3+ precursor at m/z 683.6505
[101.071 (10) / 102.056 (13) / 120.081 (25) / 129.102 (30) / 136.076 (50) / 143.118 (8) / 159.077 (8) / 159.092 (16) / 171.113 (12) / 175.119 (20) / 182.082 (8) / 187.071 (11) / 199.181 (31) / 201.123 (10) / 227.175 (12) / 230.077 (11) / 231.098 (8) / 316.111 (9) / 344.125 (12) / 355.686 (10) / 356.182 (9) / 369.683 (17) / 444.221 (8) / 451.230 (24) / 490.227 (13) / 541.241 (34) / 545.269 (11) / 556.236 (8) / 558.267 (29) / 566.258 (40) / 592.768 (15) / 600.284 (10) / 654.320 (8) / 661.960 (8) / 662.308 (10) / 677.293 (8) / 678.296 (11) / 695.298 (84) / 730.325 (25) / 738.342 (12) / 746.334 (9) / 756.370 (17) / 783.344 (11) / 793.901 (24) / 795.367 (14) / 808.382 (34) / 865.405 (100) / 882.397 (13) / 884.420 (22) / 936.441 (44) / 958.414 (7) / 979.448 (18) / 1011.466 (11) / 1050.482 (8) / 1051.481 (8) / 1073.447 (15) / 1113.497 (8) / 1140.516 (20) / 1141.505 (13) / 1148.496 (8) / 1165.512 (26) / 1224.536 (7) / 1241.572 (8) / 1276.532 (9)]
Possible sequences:
- KWENPTQN(+0.98)NAGLEDFER: 0.50
- KWENPTQNN(+0.98)AGLEDFER: 0.50
Too few site-determining ions to place the modification firmly.
Measured neutral mass: 2047.930 Da
Peak annotations (top candidate): 175.119 = y1; 451.230 = y3; 566.258 = y4; 695.298 = y5; 808.382 = y6; 865.405 = y7; 936.441 = y8; 1050.482 = y9; 1165.512 = y10; 746.334 = y13^2; 444.221 = b3; 558.267 = b4; 756.370 = b6; 884.420 = b7; 1113.497 = b9; 592.768 = b10^2; 677.293 = y5-H2O; 1148.496 = y10-NH3; 1276.532 = y11-NH3; 541.241 = b4-NH3; 369.683 = b6-H2O^2; 1224.536 = b11-NH3; 143.118 = int GL-CO; 171.113 = int GL; 230.077 = int N(+0.98)N; 556.236 = int PTQN(+0.98)N; 101.071 = Imm-Q; 102.056 = Imm-E; 120.081 = Imm-F; 159.092 = Imm-W; 1051.481 = y9 isotope

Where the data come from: Origin (species): Homo sapiens. Conditions of this sample: material: FFPE prostate tissue; extract: whole cell protein extract; method: super-SILAC spike-in, SAX fractionation, Q Exactive. The proteins were cleaved with trypsin. Spectra were acquired by HCD fragmentation.